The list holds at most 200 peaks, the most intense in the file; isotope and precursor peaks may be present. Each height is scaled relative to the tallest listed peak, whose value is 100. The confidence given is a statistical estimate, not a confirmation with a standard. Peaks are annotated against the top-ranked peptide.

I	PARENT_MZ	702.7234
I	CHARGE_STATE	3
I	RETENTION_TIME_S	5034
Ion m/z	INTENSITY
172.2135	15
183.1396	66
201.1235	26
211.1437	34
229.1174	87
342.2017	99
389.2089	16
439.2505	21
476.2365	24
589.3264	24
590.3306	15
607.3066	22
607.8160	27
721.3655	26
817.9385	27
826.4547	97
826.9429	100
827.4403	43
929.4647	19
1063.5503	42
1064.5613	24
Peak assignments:
201.1235	a2
211.1437	internal-LP
229.1174	b2
342.2017	b3
389.2089	y4
439.2505	internal-DLLP
476.2365	y5
589.3264	y6
590.3306	y6 13C
607.3066	y11++
721.3655	y13++
817.9385	y15-NH3++
826.4547	y15++
929.4647	y9
Candidate: LDLLPLLDQRPQDLSGGQK (90%)
Modifications: none | Molecular formula: C92H156N26O30 | Monoisotopic mass: 2105.1481 Da | Explained intensity: 63% | Bonds covered: 9 of 18 | Protein: Putative ABC transporter ATP-binding protein SP_0483 (SP_0483, Q97SA3) | Protein positions: 133-151 | Order taken from the database: L1-D2, P5-L6, L7-D8, Q9-R10, P11-D13, G16-K19

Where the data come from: The study's record names Streptococcus pneumoniae TIGR4 and Streptococcus pneumoniae D39. The sample: strain: TIGR4; genotype: wild type; material: cell lysate; extract: size-exclusion fractions 4-5, >10 kDa, SDS-PAGE band. The protease used was trypsin. Spectrometer: Q Exactive HF.